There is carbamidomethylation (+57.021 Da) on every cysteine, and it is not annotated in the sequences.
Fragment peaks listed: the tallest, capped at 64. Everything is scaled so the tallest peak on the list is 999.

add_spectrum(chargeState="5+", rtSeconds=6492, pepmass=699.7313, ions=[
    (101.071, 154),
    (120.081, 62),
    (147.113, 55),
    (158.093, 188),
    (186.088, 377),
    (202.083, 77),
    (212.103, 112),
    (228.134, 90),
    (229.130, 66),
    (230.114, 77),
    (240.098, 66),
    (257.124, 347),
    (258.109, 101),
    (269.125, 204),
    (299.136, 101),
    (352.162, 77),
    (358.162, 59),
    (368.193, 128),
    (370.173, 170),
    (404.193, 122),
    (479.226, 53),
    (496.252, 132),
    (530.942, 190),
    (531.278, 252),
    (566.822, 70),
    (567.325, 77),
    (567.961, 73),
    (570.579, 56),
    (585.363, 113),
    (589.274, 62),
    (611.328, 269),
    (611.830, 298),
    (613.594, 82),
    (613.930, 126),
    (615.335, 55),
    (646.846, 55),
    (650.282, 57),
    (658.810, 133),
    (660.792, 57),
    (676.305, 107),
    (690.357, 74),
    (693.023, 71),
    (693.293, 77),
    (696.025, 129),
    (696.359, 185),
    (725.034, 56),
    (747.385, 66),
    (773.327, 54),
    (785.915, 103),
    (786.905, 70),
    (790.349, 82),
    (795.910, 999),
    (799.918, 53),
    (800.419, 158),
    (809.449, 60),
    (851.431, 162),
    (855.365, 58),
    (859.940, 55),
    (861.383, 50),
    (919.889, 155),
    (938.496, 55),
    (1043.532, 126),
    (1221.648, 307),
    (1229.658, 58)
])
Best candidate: NAAFGQSGGAGSDSNSPGNVQPNSAPSVESHPVLEK isolated at M+1 - high, 90%
Monoisotopic mass: 3492.6142 Da | Matched intensity: 77% | Backbone bonds with an ion: 19 of 35 | Source protein: YTH domain-containing family protein 1 (YTHDF1, Q9BYJ9) | Residues: 335-370 | Taxon: Homo sapiens | Residues the ladder does not order: N1-A2, G5-Q6, G11-N15, P17-V20, P26-V28, S30-H31, P32-E35
Matched peaks: Imm-Q 101.071 | Imm-F 120.081 | y1 147.113 | a2 158.093 | b2 186.088 | internal SN 202.083 | internal PN 212.103 | internal VQ 228.134 | a3 229.130 | b3-17 240.098 | b3 257.124 | internal PGN 269.125 | internal NSP 299.136 | internal PGNV 368.193 | internal PNSA 370.173 | b4 404.193 | internal PGNVQ 496.252 | y15^3 530.942 | y15^3 iso1 531.278 | y5 585.363 | b6 589.274 | y11^2 611.328 | y11^2 iso1 611.830 | y12^2 646.846 | b7 676.305 | y13^2 690.357 | y20^3 696.025 | y20^3 iso1 696.359 | y21^3 725.034 | y14^2 747.385 | b9-17 773.327 | y15-18^2 786.905 | b9 790.349 | y15^2 795.910 | y7 809.449 | y16-17^2 851.431 | y16^2 859.940 | b10 861.383 | y8 938.496 | y20^2 1043.532 | y11 1221.648

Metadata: The sample derives from Homo sapiens. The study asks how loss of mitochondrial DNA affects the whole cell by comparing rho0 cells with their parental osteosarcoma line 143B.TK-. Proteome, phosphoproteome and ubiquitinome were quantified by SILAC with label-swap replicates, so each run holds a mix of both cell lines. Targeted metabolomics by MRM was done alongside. The sample: material: cells; strain: 143B.TK- and its rho0 derivative (mixed); method: SILAC labelling, Q Exactive; silac mix: rho0 cells versus parental 143B.TK- cells. Proteolytic enzyme: trypsin. The technique used to fragment the peptides was HCD.